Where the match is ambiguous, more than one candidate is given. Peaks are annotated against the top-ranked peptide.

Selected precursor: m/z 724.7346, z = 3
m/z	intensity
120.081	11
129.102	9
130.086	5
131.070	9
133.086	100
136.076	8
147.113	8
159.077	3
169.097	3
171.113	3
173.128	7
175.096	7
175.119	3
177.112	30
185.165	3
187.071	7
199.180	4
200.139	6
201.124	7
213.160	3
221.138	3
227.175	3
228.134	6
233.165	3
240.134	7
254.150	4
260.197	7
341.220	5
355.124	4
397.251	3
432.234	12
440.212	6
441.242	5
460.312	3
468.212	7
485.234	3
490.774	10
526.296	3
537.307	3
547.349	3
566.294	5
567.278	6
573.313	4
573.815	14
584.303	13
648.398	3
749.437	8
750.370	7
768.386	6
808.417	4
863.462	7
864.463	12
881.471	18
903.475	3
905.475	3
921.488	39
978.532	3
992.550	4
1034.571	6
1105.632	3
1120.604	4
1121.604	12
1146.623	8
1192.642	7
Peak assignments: y1 (147.113), y2 (260.197), y4 (460.312), y5 (547.349), y6 (648.398), y7 (749.437), y8 (864.463), y9 (921.488), y10 (1034.571), y11 (1121.604), y12 (1192.642), b4 (485.234), b5 (584.303), b7 (768.386), b8 (881.471), y1-H2O (129.102), y1-NH3 (130.086), y9-H2O (903.475), b3-NH3 (355.124), b4-NH3 (468.212), b5-H2O (566.294), b5-NH3 (567.278), b7-H2O (750.370), b8-H2O (863.462), b11-H2O (1120.604)
Rank 1: QQDIVPSLVASIGDTTSSLLK (99%)
Modifications: none
Formula: C94H162N24O34
Share of listed intensity explained: 38%
Protein's organism: Homo sapiens
Measured neutral mass: 2171.182 Da
Order not shown by the fragments: Q1-I4, P6-S7, S18-L19

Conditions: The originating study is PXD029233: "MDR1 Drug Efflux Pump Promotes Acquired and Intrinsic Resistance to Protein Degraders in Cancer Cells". Sample from Homo sapiens. Sample conditions: strain: SUM159; material: cancer cells; resistance: MZ1-resistant; extract: total proteome. The enzyme used for digestion was trypsin. These are HCD spectra.